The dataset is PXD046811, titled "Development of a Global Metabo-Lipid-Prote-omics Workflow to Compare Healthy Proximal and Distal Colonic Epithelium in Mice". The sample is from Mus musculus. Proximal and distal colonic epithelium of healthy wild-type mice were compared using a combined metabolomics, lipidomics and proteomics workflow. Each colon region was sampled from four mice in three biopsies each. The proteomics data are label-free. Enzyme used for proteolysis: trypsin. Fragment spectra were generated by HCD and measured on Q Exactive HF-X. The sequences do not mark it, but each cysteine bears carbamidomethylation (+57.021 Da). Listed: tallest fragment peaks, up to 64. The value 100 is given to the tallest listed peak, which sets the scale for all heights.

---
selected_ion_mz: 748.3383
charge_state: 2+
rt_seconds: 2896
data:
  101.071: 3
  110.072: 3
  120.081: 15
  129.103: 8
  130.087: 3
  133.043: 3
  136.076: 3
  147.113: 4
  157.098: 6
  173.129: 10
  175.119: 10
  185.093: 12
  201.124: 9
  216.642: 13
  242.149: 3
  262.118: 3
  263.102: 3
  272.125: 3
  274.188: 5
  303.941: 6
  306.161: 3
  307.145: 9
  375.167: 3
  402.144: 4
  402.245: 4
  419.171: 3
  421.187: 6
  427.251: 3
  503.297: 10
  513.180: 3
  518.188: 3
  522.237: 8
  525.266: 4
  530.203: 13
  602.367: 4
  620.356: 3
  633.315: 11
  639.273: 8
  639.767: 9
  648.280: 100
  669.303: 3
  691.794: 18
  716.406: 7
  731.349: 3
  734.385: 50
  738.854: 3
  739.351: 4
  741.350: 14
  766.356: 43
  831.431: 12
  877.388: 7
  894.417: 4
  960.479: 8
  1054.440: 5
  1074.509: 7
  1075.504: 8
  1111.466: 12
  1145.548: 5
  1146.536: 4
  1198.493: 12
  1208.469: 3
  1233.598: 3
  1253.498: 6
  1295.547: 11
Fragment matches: 147.11 is y1 +K | 307.15 is y2 +C | 421.19 is y3 +N | 522.24 is y4 +T | 669.30 is y5 +F | 766.36 is y6 +P | 894.42 is y7 +Q | 1054.44 is y8 +C | 1111.47 is y9 +G | 1198.49 is y10 +S | 1295.55 is y11 +P | 648.28 is y11²⁺ | 691.79 is y12²⁺ +S | 201.12 is b2 +IS | 1075.50 is b10 | 129.10 is y1-H2O | 130.09 is y1-NH3 | 375.17 is y6-NH3²⁺ | 877.39 is y7-NH3 | 639.27 is y11-H2O²⁺ | 639.77 is y11-NH3²⁺ | 173.13 is a2 | 157.10 is internal-SP-CO | 185.09 is internal-SP | 272.13 is internal-SPS | 402.14 is internal-PSGC | 530.20 is internal-PSGCQ | 101.07 is imm(Q) | 120.08 is imm(F) | 133.04 is imm(C(cam))
Putative IDs:
- ISPSGCQPFTNCK | very high, 99%
Modifications: only the fixed ones; Precursor error: +1.7 ppm; Share of listed intensity explained: 62%; Backbone bonds with an ion: 12 of 12; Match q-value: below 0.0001; Protein's organism: Mus musculus